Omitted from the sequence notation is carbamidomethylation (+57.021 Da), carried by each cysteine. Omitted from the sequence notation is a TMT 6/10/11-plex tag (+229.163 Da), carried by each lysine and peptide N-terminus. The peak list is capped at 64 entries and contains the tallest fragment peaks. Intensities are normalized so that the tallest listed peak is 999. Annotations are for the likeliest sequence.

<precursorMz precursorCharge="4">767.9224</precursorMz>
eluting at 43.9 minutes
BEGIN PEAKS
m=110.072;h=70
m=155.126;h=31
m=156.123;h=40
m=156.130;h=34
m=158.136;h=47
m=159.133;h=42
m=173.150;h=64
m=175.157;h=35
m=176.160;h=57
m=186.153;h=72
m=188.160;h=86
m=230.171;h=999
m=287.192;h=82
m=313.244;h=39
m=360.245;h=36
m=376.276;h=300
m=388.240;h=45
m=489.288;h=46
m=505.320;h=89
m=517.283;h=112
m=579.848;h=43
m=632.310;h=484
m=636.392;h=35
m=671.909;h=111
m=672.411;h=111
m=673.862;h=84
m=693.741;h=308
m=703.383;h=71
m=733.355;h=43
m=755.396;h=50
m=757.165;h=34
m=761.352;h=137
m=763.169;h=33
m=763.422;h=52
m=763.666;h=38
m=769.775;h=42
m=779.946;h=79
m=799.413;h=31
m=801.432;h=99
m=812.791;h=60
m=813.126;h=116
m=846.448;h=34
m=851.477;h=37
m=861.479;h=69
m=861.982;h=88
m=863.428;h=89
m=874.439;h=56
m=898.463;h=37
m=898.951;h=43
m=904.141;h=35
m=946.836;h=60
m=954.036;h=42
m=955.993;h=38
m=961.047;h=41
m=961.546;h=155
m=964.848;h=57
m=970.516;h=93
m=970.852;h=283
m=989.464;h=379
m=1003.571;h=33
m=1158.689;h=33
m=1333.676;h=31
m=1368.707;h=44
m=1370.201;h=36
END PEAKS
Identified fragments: 376.276 (y1+ +K) | 505.320 (y2+ +E) | 813.126 (y15+++) | 287.192 (b1+ +G) | 388.240 (b2+ +T) | 517.283 (b3+ +E) | 632.310 (b4+ +D) | 761.352 (b5+ +E) | 874.439 (b6+ +L) | 989.464 (b7+ +D) | 673.862 (b8++ +K) | 755.396 (b9++ +Y) | 863.428 (b11++ +SE) | 898.951 (b12++ +A) | 898.463 (b18+++) | 360.245 (a2+) | 489.288 (a3+) | 733.355 (a5+) | 763.422 (parent-H2O++++) | 763.666 (parent-NH3++++) | 230.171 (intact tag)
Plausible peptides: {"GTEDELDKYSEALKDAQ(-17.03)EK": "35%", "other": "65%"}
Precursor neutral mass: 3067.660 Da

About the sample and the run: Organism(s): Mus musculus. Experimental condition: strain: C57BL/6 background; material: tibialis anterior muscle; health: mixed: healthy and Duchenne muscular dystrophy models; time: 80 weeks of age; multiplexed genotypes: wild type, mdx, mdx52 (3 mice each); fraction: IEF fraction 43. Cleaved with trypsin. The spectra come from Q Exactive, and fragmentation was by HCD.